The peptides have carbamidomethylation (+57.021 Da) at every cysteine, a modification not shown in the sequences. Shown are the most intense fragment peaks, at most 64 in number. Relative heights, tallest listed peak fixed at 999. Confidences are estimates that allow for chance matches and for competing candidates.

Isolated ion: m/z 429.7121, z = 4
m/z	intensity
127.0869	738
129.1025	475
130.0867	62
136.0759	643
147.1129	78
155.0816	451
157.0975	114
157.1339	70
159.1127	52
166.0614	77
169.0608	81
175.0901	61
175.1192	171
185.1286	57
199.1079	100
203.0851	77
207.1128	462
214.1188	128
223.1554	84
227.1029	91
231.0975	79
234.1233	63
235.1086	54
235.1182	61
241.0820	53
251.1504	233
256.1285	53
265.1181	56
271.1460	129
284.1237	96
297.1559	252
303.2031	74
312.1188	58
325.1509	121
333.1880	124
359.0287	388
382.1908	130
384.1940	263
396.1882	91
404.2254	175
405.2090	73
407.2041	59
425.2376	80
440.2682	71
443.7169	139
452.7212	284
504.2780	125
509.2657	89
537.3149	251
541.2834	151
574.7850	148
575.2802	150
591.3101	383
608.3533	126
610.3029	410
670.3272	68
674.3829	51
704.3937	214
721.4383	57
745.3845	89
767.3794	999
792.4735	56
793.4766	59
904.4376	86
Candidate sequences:
- GPEGGVAMLHPEHAGTR: confident
Formula: C72H114N24O23S
Calculated monoisotopic mass: 1714.8209 Da
Organism: Paracoccus denitrificans
Order taken from the database: G1-P2, G4-V6, G15-T16
Identified fragments:
127.0869	738	a2
129.1025	475	int(GV-CO)
130.0867	62	?
136.0759	643	?
147.1129	78	?
155.0816	451	b2
157.0975	114	int(GV)
157.1339	70	?
159.1127	52	?
166.0614	77	?
169.0608	81	?
175.0901	61	int(AM-CO)
175.1192	171	y1
185.1286	57	?
199.1079	100	int(PE-CO)
203.0851	77	int(AM)
207.1128	462	?
214.1188	128	int(GGV)
223.1554	84	int(LH-CO)
227.1029	91	int(PE)
231.0975	79	?
234.1233	63	?
235.1086	54	?
235.1182	61	int(HP)
241.0820	53	?
251.1504	233	int(LH)
256.1285	53	a3
265.1181	56	?
271.1460	129	y5^2
284.1237	96	b3
297.1559	252	?
303.2031	74	?
312.1188	58	?
325.1509	121	?
333.1880	124	y3
359.0287	388	?
382.1908	130	int(MLH)
384.1940	263	y7^2
396.1882	91	?
404.2254	175	y4
405.2090	73	?
407.2041	59	y11^3
425.2376	80	?
440.2682	71	?
443.7169	139	y8-H2O^2
452.7212	284	y8^2
504.2780	125	?
509.2657	89	y9^2
537.3149	251	?
541.2834	151	y5
574.7850	148	y10^2
575.2802	150	?
591.3101	383	?
608.3533	126	?
610.3029	410	y11^2
670.3272	68	y6
674.3829	51	?
704.3937	214	?
721.4383	57	?
745.3845	89	?
767.3794	999	y7
792.4735	56	?
793.4766	59	?
904.4376	86	y8

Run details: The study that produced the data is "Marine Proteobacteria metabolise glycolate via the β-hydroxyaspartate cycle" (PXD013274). Species sampled: Paracoccus denitrificans PD1222. Recorded for this sample: strain: PD1222; material: cells; time: mid-exponential phase; extract: SDS lysate, tryptic peptides (SP3). The protein sample was treated with trypsin for digestion. Instrument for these spectra: Q Exactive.